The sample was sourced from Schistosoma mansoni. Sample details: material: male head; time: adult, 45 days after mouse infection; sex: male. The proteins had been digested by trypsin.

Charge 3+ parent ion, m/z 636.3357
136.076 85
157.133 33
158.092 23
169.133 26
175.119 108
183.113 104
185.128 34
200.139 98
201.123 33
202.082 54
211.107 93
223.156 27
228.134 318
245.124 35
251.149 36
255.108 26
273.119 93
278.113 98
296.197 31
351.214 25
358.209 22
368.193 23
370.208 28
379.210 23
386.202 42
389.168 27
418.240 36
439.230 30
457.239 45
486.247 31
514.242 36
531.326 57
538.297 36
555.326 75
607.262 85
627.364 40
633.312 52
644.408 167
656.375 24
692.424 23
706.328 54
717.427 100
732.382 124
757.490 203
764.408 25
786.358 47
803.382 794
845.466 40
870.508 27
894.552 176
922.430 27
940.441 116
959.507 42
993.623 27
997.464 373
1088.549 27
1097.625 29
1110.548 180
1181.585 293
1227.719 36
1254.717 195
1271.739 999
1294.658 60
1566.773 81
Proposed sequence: LNISGGAIALGHPVGC(cam)SGAR (very high)
Mods: carbamidomethylation on C16
Matched intensity: 49%
Bonds covered: 11 of 19
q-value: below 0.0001
Protein match: Acetyl-CoA acetyltransferase, cytosolic (A0A5K4F2Y1)
Location: 370-389
Protein's organism: Schistosoma mansoni
Neutral mass: 1905.985 Da
Residues whose order the peaks leave open: L1-N2, S4-A7, G15-A19
Assigned peaks:
157.133  int. AI-CO
158.092  y1-NH3
175.119  y1
183.113  int. IS-H2O
185.128  int. AI
200.139  a2
201.123  int. IS
202.082  int. SGG
211.107  b2-NH3
228.134  b2
273.119  int. SGGA
379.210  int. ALGH
607.262  y6
706.328  y7
786.358  y8-NH3
803.382  y8
922.430  y9-H2O
940.441  y9
997.464  y10
1110.548  y11
1181.585  y12
1294.658  y13
1566.773  y17
Apparently also in the isolation window: YNVHLLIVGSR, charge 2, m/z 635.87; its peaks: b2 278.113, y4 418.240, b4 514.242, y5 531.326, y6 644.408, y7 757.490, y8 894.552, y9 993.623